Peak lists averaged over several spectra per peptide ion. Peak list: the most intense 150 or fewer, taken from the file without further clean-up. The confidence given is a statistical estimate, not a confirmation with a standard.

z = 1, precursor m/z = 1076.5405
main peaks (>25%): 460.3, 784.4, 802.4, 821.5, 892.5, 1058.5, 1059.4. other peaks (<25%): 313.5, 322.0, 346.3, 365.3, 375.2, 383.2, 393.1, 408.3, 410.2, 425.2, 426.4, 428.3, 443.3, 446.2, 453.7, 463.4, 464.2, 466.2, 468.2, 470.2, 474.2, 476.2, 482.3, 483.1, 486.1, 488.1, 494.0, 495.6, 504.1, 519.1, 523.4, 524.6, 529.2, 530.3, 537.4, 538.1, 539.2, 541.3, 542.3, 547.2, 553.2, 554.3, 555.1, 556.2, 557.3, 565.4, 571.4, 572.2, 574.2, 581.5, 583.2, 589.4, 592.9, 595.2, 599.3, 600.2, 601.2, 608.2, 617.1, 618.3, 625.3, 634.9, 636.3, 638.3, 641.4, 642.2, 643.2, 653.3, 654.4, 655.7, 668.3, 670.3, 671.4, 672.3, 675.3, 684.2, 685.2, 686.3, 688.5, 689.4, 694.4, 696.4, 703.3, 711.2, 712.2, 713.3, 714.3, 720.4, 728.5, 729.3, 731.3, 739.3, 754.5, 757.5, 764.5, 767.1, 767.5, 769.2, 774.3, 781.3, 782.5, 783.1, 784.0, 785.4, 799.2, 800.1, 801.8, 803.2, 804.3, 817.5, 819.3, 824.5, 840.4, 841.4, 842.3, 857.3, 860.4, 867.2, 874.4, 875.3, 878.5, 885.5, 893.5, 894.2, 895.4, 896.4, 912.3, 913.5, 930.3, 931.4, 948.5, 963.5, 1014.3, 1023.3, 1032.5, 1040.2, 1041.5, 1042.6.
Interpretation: IAATMENAQK (0.99)
Modified residues: none | Monoisotopic mass: 1075.5332 Da | Share of listed intensity explained: 29% | Bond coverage: 6 of 9 | Protein match: Maltose/maltodextrin-binding periplasmic protein (malE, P0AEX9) | Taxon: Escherichia coli | Stretches of unproven order: M5-N7, Q9-K10
Labelled peaks: 443.3: y4-NH3, 460.3: y4 or a5, 571.4: y5-H2O, 589.4: a6 or y5, 599.3: b6-H2O, 703.3: a7 or y6-NH3, 713.3: b7-H2O, 720.4: y6, 731.3: b7, 784.4: b8-H2O, 785.4: b8-H2O 13C, 802.4: b8, 821.5: y7, 892.5: y8, 893.5: y8 13C, 963.5: y9, 1058.5: p-H2O

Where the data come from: Material from Escherichia coli was analysed. Which fragmentation method? CID. The fragment scans are low resolution (about ±0.5 m/z).